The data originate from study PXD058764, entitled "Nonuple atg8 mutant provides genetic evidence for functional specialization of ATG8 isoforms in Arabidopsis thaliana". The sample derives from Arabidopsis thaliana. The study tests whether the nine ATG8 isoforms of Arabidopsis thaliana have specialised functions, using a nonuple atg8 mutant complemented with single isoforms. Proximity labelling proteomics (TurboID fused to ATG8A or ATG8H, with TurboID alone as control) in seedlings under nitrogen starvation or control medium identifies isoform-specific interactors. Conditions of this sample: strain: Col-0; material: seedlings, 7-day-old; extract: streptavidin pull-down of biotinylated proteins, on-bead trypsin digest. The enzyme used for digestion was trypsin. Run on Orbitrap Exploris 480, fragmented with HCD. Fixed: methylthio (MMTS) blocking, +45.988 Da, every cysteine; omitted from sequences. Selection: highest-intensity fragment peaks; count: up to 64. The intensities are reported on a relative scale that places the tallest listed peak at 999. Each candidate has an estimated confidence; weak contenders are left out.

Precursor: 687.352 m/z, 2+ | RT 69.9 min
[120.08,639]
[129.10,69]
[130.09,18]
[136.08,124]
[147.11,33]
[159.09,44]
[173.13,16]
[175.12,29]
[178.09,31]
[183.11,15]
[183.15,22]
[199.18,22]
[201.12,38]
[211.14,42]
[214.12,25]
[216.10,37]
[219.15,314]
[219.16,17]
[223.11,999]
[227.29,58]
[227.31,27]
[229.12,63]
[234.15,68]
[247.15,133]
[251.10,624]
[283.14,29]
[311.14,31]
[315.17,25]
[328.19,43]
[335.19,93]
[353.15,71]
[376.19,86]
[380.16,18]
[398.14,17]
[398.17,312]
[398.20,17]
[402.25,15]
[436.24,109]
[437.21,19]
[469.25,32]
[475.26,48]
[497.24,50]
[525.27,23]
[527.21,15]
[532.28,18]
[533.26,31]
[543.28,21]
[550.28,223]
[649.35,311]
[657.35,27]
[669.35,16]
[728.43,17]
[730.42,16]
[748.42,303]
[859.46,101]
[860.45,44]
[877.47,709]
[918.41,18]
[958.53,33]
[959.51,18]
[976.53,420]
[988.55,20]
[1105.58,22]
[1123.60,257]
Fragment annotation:
  147.11 y1 +K
  234.15 y2 +S
  335.19 y3 +T
  436.24 y4 +T
  550.28 y5 +N
  649.35 y6 +V
  748.42 y7 +V
  877.47 y8 +E
  976.53 y9 +V
  1123.60 y10 +F
  251.10 b2 +SY
  398.17 b3 +F
  497.24 b4 +V
  129.10 y1-H2O
  130.09 y1-NH3
  532.28 y5-H2O
  533.26 y5-NH3
  730.42 y7-H2O
  859.46 y8-H2O
  860.45 y8-NH3
  958.53 y9-H2O
  959.51 y9-NH3
  1105.58 y10-H2O
  380.16 b3-H2O
  223.11 a2
  469.25 a4
  201.12 int(VE-CO)
  214.12 int(VN)
  216.10 int(NT)
  219.15 int(FV-CO)
  229.12 int(VE)
  247.15 int(FV)
  283.14 int(YF-CO)
  311.14 int(YF)
  315.17 int(VNT)
  328.19 int(VEV)
  376.19 int(FVE)
  475.26 int(FVEV)
  120.08 immonium F
  136.08 immonium Y
Interpretation: SYFVEVVNTTSK
Conf.: firm, 99%
Modified residues: none; Calculated monoisotopic mass: 1372.6874 Da; Share of listed intensity explained: 91%; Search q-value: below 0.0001; Specificity: one end was not made by the enzyme; Order not fixed by the main ion series: S1-Y2